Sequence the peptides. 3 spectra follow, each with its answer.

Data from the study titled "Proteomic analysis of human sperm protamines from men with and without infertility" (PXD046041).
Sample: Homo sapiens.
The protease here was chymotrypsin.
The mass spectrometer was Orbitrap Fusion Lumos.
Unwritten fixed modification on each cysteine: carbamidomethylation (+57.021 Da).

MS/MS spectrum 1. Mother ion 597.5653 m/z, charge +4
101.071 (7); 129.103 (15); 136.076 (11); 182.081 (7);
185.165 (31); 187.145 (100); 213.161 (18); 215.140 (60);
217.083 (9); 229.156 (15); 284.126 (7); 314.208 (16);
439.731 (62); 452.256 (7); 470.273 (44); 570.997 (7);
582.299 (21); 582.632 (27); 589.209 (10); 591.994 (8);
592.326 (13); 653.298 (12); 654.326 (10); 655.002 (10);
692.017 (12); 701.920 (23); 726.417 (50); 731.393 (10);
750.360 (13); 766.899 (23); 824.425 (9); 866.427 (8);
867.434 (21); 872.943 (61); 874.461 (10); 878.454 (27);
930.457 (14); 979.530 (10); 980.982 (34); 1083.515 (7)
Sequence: TLVLTDPDAPSRKDPKYREW, probability 99%
Modified residues: none
Cleavages seen: 8 of 19
What each peak is:
101.071 (7) ?; 129.103 (15) ?; 136.076 (11) imm(Y); 182.081 (7) ?;
185.165 (31) int(LV-CO); 187.145 (100) a2+; 213.161 (18) int(LV); 215.140 (60) b2+;
217.083 (9) int(TD); 229.156 (15) ?; 284.126 (7) int(PDA); 314.208 (16) b3+;
439.731 (62) y6++; 452.256 (7) ?; 470.273 (44) ?; 570.997 (7) ?;
582.299 (21) y14+++; 582.632 (27) y14+++ M+1; 589.209 (10) ?; 591.994 (8) ?;
592.326 (13) ?; 653.298 (12) ?; 654.326 (10) y16+++; 655.002 (10) ?;
692.017 (12) y17+++; 701.920 (23) ?; 726.417 (50) ?; 731.393 (10) ?;
750.360 (13) ?; 766.899 (23) y12++; 824.425 (9) y13++; 866.427 (8) ?;
867.434 (21) ?; 872.943 (61) y14++; 874.461 (10) ?; 878.454 (27) y6+;
930.457 (14) y15++; 979.530 (10) ?; 980.982 (34) y16++; 1083.515 (7) ?

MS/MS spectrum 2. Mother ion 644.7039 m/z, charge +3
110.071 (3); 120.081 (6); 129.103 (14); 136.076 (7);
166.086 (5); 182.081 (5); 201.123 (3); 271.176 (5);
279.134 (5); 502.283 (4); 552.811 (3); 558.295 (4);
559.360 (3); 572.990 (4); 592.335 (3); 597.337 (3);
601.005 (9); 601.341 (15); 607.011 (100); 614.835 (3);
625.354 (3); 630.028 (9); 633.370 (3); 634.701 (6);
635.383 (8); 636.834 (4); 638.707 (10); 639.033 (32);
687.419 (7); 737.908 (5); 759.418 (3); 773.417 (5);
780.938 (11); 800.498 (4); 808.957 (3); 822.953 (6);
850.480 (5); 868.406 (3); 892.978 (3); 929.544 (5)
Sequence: SKRSTISSREIQTAVRL, probability 99%
Modified residues: none
Cleavages seen: 8 of 16
What each peak is:
110.071 (3) ?; 120.081 (6) ?; 129.103 (14) ?; 136.076 (7) ?;
166.086 (5) ?; 182.081 (5) ?; 201.123 (3) ?; 271.176 (5) y2-NH3+;
279.134 (5) ?; 502.283 (4) b9++; 552.811 (3) ?; 558.295 (4) b10-NH3++;
559.360 (3) y5+; 572.990 (4) ?; 592.335 (3) ?; 597.337 (3) ?;
601.005 (9) ?; 601.341 (15) ?; 607.011 (100) ?; 614.835 (3) b11-NH3++;
625.354 (3) ?; 630.028 (9) ?; 633.370 (3) ?; 634.701 (6) ?;
635.383 (8) ?; 636.834 (4) ?; 638.707 (10) prec-H2O+++; 639.033 (32) prec-NH3+++;
687.419 (7) y6+; 737.908 (5) b13++; 759.418 (3) ?; 773.417 (5) b14++;
780.938 (11) y14++; 800.498 (4) y7+; 808.957 (3) ?; 822.953 (6) b15++;
850.480 (5) y15-NH3++; 868.406 (3) ?; 892.978 (3) ?; 929.544 (5) y8+

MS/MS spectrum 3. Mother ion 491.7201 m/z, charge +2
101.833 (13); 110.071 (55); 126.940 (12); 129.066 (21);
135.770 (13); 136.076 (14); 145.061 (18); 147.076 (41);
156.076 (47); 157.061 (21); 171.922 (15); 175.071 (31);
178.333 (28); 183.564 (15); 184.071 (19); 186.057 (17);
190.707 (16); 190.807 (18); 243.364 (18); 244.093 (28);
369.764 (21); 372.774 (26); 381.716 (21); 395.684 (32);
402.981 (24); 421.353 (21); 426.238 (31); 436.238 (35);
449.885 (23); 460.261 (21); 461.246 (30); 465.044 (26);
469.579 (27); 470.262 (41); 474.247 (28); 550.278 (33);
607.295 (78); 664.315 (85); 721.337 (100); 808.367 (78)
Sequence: SSSGGGGGGGRF, probability 99%
Modified residues: none
Cleavages seen: 5 of 11
What each peak is:
101.833 (13) ?; 110.071 (55) ?; 126.940 (12) ?; 129.066 (21) ?;
135.770 (13) ?; 136.076 (14) ?; 145.061 (18) int(SG); 147.076 (41) a2+;
156.076 (47) ?; 157.061 (21) b2-H2O+; 171.922 (15) ?; 175.071 (31) b2+;
178.333 (28) ?; 183.564 (15) ?; 184.071 (19) ?; 186.057 (17) ?;
190.707 (16) ?; 190.807 (18) ?; 243.364 (18) ?; 244.093 (28) b3-H2O+;
369.764 (21) ?; 372.774 (26) ?; 381.716 (21) ?; 395.684 (32) y10-H2O++;
402.981 (24) ?; 421.353 (21) ?; 426.238 (31) ?; 436.238 (35) ?;
449.885 (23) ?; 460.261 (21) ?; 461.246 (30) ?; 465.044 (26) ?;
469.579 (27) ?; 470.262 (41) ?; 474.247 (28) ?; 550.278 (33) y6+;
607.295 (78) y7+; 664.315 (85) y8+; 721.337 (100) y9+; 808.367 (78) y10+